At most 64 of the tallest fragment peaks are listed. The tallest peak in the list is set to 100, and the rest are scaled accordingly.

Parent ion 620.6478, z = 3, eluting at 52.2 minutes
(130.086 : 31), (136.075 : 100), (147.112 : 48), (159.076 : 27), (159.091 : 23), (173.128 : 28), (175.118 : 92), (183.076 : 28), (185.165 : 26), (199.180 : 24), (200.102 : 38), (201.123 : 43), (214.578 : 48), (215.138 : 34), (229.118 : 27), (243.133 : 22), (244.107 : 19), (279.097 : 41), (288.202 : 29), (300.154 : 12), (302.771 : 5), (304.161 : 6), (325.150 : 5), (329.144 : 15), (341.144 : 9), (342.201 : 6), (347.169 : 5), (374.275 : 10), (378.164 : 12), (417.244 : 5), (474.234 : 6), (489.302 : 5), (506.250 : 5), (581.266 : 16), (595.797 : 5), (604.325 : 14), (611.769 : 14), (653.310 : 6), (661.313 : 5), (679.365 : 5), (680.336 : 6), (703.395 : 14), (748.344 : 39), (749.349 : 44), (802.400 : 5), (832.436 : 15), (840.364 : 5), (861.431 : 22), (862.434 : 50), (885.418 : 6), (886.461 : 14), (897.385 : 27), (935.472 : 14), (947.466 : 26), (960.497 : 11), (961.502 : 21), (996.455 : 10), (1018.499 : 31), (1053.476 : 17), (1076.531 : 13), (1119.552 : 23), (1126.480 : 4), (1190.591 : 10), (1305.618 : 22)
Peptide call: AQELIDATADEVDDKVK
Confidence in the match: 99%
Elemental formula: C78H130N20O32
Monoisotopic mass: 1858.9160 Da
Explained intensity: 27%
Precursor neutral mass: 1858.922 Da
Marked peaks:
y1-NH3: 130.086
y1: 147.112
b2-NH3: 183.076
b2: 200.102
internal-IDA: 300.154
b3: 329.144
internal-LID: 342.201
y3: 374.275
y8^2: 474.234
y4: 489.302
y11^2: 595.797
y5: 604.325
y12^2: 653.310
y6: 703.395
y7: 832.436
y8: 947.466
y9: 1018.499
y10: 1119.552
y11: 1190.591
y12: 1305.618

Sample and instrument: The protease used was trypsin. Analysis was carried out on Q Exactive.